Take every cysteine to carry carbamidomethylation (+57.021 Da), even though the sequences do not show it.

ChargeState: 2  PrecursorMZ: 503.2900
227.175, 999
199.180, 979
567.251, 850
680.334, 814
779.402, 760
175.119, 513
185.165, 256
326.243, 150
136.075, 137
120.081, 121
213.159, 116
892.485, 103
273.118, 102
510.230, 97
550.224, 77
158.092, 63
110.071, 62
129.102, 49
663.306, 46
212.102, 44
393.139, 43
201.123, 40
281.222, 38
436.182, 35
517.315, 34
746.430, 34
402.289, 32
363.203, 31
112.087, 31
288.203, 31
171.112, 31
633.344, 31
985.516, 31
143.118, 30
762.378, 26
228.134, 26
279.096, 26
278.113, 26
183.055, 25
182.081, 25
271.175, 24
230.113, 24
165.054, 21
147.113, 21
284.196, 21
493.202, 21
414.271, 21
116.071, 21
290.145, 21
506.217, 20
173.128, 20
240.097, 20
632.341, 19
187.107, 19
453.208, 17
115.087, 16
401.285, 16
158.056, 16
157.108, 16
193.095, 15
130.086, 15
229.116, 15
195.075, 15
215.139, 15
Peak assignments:
R-NH3 immonium	112.087
Y immonium	136.075
int(LG-CO)	143.118
y1-H2O	157.108
y1-NH3	158.092
int(LG)	171.112
y1	175.119
int(LV-CO)	185.165
a2	199.180
int(LV)	213.159
b2	227.175
int(LGG)	228.134
y2-NH3	273.118
int(GGY)	278.113
int(YD)	279.096
y2	290.145
b3	326.243
int(GGYD)	393.139
y3-NH3	436.182
y3	453.208
y4-NH3	493.202
y4	510.230
y5-NH3	550.224
y5	567.251
y6-NH3	663.306
y6	680.334
y7-NH3	762.378
y7	779.402
y8	892.485
Sequences that fit:
- LLVLGGYDR (very strong)
Formula: C46H76N12O13 | Theoretical neutral mass: 1004.5655 Da | Precursor error: -0.0 ppm | Intensity explained: 86% | Bonds covered: 8 of 8 | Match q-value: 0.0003 | Observed mass: 1004.565 Da | Stretches of unproven order: none

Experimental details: Species listed for the study: Spodoptera frugiperda and Trichoplusia ni. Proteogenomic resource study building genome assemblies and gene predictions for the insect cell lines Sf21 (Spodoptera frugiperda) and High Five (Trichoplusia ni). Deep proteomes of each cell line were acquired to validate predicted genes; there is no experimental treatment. Cleavage enzyme: trypsin. The software merged each recognised isotope cluster into one peak at charge 1.